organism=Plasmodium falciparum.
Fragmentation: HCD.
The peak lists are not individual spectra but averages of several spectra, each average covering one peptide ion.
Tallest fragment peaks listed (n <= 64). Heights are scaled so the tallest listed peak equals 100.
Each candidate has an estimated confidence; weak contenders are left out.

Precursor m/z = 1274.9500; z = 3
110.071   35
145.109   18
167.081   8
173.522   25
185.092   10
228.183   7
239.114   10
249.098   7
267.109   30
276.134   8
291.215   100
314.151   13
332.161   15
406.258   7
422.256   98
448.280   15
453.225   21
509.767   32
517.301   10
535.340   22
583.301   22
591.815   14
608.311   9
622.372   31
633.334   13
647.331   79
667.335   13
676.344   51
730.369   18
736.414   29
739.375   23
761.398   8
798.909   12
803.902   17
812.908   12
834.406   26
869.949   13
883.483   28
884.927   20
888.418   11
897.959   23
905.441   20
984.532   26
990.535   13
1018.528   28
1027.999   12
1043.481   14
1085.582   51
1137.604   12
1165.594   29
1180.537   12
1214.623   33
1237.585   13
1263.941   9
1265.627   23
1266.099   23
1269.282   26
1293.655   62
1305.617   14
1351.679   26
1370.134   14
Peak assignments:
- y1 +K[+144.1021], 291.215
- y2 +M, 422.256
- y3 +I, 535.340
- y4 +S, 622.372
- y5 +N, 736.414
- y6 +F, 883.483
- y7 +T, 984.532
- y8 +T, 1085.582
- y9 +E, 1214.623
- y10 +H, 1351.679
- y10^2, 676.344
- y12^2 +GI, 761.398
- y14^2 +SC[+57.0215], 884.927
- y17^2 +GME, 1043.481
- b2 +[+144.1021]-FR, 448.280
- b3 +C[+57.0215], 608.311
- b5 +PE, 834.406
- b6 +A, 905.441
- b6^2, 453.225
- b7 +L, 1018.528
- b7^2, 509.767
- b8 +F, 1165.594
- b8^2, 583.301
- b9 +Q, 1293.655
- b9^2, 647.331
- b11^2 +PS, 739.375
- b12^2 +F, 812.908
- b14^2 +LG, 897.959
- b16^2 +ME, 1027.999
- y10-18^2, 667.335
- b6-17, 888.418
- b11-18^2, 730.369
- b12-18^2, 803.902
- a7, 990.535
- a8, 1137.604
- prec-17^3, 1269.282
- int(PS-18), 167.081
- int(PS), 185.092
- int(HE-28), 239.114
- int(HE-18), 249.098
- int(HE), 267.109
- int(FQ), 276.134
- int(PSF-18), 314.151
- int(PSF), 332.161
- immonium H, 110.071
- intact tag, 145.109
What it could be:
- [+144.1021]-FRC[+57.0215]PEALFQPSFLGMESC[+57.0215]GIHETTFNSIMK[+144.1021] - 0.99
Mods: an iTRAQ 4-plex tag on the N-terminus, carbamidomethylation on C3, carbamidomethylation on C18 and an iTRAQ 4-plex tag on K30
Matched intensity: 85%
Backbone bonds with an ion: 23 of 29
Residues whose order the peaks leave open: F1-R2, P4-E5, P10-S11, M15-E16, S17-C18, G19-I20